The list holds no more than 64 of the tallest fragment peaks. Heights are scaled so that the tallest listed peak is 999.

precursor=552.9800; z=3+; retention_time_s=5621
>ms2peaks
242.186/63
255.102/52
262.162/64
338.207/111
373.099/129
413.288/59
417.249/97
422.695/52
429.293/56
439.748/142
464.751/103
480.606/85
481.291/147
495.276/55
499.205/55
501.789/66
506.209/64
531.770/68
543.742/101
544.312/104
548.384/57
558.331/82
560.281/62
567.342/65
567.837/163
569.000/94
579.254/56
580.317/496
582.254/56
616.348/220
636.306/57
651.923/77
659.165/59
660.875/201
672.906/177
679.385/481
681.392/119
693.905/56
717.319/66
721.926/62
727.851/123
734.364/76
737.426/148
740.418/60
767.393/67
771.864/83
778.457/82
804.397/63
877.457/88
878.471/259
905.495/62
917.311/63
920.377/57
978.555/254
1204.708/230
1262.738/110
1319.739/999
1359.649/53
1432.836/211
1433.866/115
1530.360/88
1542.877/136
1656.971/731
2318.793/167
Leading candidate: (-17.03)-QIIDAINKVVYKGGR, probability 0.99
Theoretical neutral mass: 1655.9359 Da
Precursor error: -10.7 ppm
Explained intensity: 36%
Backbone bonds with an ion: 8 of 14
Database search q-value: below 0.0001
Protein: Collagen alpha-3(VI) chain (COL6A3, P12111)
Residues: 1701-1715
Protein's organism: Homo sapiens
Precursor neutral mass: 1655.918 Da
Order not shown by the fragments: Q1-I2, I6-K8, K12-R15
Matched peaks: {"1319.739": "y12", "580.317": "y5", "679.385": "y6", "978.555": "b9", "1204.708": "y11", "1432.836": "y13", "338.207": "b3", "417.249": "y4", "778.457": "y7", "734.364": "b7-NH3", "567.342": "y10(2+)"}

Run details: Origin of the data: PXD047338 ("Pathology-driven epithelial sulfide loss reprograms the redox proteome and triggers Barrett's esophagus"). Sample organism: Homo sapiens. The sample: material: esophageal biopsy. Proteins were digested with trypsin. Spectra from timsTOF Pro 2.